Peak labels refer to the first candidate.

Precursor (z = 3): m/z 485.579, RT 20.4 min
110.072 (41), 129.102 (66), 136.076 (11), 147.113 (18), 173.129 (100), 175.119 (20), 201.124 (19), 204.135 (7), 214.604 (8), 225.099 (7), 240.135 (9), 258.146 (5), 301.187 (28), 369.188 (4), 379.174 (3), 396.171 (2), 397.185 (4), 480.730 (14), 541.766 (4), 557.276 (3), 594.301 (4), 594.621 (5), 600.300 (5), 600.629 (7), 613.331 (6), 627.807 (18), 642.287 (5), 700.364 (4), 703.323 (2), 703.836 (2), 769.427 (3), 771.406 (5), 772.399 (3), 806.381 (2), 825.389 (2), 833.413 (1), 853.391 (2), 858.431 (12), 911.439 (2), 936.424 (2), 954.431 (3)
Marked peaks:
- 110.07: imm(H)
- 129.10: y1-H2O
- 147.11: y1
- 173.13: a2
- 201.12: b2
- 204.14: y2
- 225.10: internal-SH
- 301.19: y3
- 397.19: internal-TASH
- 541.77: y11++
- 613.33: y6
- 627.81: y13++
- 700.36: y7
- 771.41: y8
- 858.43: y9
Proposed peptides:
1) TVTASHSASPNTPGK: 0.99
PTMs: none | Elemental formula: C60H99N19O23 | Monoisotopic mass: 1453.7161 Da | Bonds covered: 9 of 14 | Protein match: MAX gene-associated protein (Mga, A2AWL7) | Measured neutral mass: 1453.715 Da

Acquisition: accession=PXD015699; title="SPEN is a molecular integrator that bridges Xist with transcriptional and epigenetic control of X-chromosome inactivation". Sample from Mus musculus. Sample conditions: material: nuclear extract; extract: GFP-trap immunoprecipitate. Proteolytic enzyme: trypsin. The instrument was Q Exactive HF-X, and the fragmentation method was HCD.